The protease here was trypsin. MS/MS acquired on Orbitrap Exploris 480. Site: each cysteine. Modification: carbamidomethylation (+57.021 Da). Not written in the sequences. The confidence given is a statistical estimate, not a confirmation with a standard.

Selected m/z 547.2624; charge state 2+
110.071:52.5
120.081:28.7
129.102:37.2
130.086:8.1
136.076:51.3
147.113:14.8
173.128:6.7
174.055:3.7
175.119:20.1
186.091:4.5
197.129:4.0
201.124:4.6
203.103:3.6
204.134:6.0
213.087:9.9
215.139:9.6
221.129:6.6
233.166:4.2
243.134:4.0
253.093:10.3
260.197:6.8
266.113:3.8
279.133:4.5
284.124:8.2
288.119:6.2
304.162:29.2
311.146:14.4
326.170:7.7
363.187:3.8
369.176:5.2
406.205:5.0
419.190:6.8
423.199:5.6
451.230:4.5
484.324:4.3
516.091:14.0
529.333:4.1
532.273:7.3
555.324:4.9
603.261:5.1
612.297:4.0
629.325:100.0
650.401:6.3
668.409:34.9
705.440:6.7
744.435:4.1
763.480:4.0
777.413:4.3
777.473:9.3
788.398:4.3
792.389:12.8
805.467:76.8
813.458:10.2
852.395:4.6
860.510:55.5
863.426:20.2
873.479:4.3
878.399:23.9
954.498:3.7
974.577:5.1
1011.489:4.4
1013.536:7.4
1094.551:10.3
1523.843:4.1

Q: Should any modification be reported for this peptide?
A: None.

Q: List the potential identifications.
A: ETAYPLDER 99%

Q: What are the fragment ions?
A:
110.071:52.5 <unknown>
120.081:28.7 <unknown>
129.102:37.2 <unknown>
130.086:8.1 <unknown>
136.076:51.3 <imm(Y)>
147.113:14.8 <unknown>
173.128:6.7 <unknown>
174.055:3.7 <unknown>
175.119:20.1 <y1+>
186.091:4.5 <unknown>
197.129:4.0 <unknown>
201.124:4.6 <unknown>
203.103:3.6 <a2+>
204.134:6.0 <unknown>
213.087:9.9 <b2-H2O+>
215.139:9.6 <unknown>
221.129:6.6 <unknown>
233.166:4.2 <unknown>
243.134:4.0 <unknown>
253.093:10.3 <unknown>
260.197:6.8 <unknown>
266.113:3.8 <unknown>
279.133:4.5 <unknown>
284.124:8.2 <b3-H2O+>
288.119:6.2 <unknown>
304.162:29.2 <y2+>
311.146:14.4 <unknown>
326.170:7.7 <internal-PLD>
363.187:3.8 <unknown>
369.176:5.2 <unknown>
406.205:5.0 <unknown>
419.190:6.8 <y3+>
423.199:5.6 <unknown>
451.230:4.5 <unknown>
484.324:4.3 <unknown>
516.091:14.0 <unknown>
529.333:4.1 <unknown>
532.273:7.3 <y4+>
555.324:4.9 <unknown>
603.261:5.1 <unknown>
612.297:4.0 <y5-NH3+>
629.325:100.0 <y5+>
650.401:6.3 <unknown>
668.409:34.9 <unknown>
705.440:6.7 <unknown>
744.435:4.1 <unknown>
763.480:4.0 <unknown>
777.413:4.3 <unknown>
777.473:9.3 <unknown>
788.398:4.3 <unknown>
792.389:12.8 <y6+>
805.467:76.8 <unknown>
813.458:10.2 <unknown>
852.395:4.6 <unknown>
860.510:55.5 <unknown>
863.426:20.2 <y7+>
873.479:4.3 <unknown>
878.399:23.9 <unknown>
954.498:3.7 <unknown>
974.577:5.1 <unknown>
1011.489:4.4 <unknown>
1013.536:7.4 <unknown>
1094.551:10.3 <unknown>
1523.843:4.1 <unknown>